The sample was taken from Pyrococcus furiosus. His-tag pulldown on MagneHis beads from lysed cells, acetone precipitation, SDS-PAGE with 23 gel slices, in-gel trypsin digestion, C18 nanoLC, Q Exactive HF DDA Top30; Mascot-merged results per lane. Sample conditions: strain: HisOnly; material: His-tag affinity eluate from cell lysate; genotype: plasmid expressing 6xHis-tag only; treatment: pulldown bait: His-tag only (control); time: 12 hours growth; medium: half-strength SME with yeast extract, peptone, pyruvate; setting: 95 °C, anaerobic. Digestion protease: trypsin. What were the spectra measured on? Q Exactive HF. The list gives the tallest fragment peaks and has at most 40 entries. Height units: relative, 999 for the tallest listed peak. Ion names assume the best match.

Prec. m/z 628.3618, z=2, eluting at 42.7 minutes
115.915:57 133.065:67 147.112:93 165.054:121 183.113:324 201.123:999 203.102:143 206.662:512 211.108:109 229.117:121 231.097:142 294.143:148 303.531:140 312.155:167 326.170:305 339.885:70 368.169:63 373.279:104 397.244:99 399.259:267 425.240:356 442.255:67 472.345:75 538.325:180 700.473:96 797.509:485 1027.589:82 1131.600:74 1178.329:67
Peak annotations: 201.123 is a2, 797.509 is y7, 425.240 is int(PLDV), 326.170 is int(PLD), 399.259 is y7^2+, 538.325 is int(PLDVL), 312.155 is b3-H2O, 203.102 is int(TE-CO), 231.097 is int(TE), 229.117 is b2, 211.108 is b2-H2O, 373.279 is y3, 147.112 is y1, 1027.589 is y9, 472.345 is y4
Peptide candidates: {"EVTEPLDVLIK": "99%"}
PTMs: none
Formula: C57H98N12O19
Calculated mass: 1254.7071 Da
Precursor error: +1.5 ppm
Bonds covered: 5 of 10
Species: Pyrococcus furiosus
Precursor neutral mass: 1254.709 Da